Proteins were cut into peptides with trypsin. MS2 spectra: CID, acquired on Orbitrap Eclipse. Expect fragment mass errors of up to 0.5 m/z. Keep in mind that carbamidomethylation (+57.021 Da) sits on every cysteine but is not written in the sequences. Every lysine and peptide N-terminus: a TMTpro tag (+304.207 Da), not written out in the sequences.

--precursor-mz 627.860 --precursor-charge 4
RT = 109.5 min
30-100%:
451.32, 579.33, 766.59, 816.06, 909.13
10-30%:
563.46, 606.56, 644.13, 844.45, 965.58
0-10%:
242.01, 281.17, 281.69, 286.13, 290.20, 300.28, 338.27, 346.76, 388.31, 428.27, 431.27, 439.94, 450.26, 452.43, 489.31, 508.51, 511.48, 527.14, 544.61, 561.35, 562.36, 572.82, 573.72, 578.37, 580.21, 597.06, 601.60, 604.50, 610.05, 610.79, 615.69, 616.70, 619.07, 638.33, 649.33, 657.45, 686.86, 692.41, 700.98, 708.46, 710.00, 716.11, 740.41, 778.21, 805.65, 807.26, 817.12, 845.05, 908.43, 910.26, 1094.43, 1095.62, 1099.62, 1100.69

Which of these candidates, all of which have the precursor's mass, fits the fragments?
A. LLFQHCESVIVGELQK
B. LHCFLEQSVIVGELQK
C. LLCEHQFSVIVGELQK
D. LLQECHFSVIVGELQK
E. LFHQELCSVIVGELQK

Candidate C: LLCEHQFSVIVGELQK. The b and y ion matches total 15 for A, 15 for B, 17 for C, 14 for D and 14 for E.

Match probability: 99%
Fragment annotation:
290.20 → y2++
451.32 → y1
452.43 → y1 isotope
561.35 → y2-H2O
562.36 → y2-NH3
579.33 → y2
580.21 → y2 isotope
606.56 → y13+++ or b13+++
692.41 → y3
700.98 → b9-H2O++
710.00 → b9++
766.59 → b10++
816.06 → b11++
844.45 → b12++
909.13 → b13++
965.58 → b14++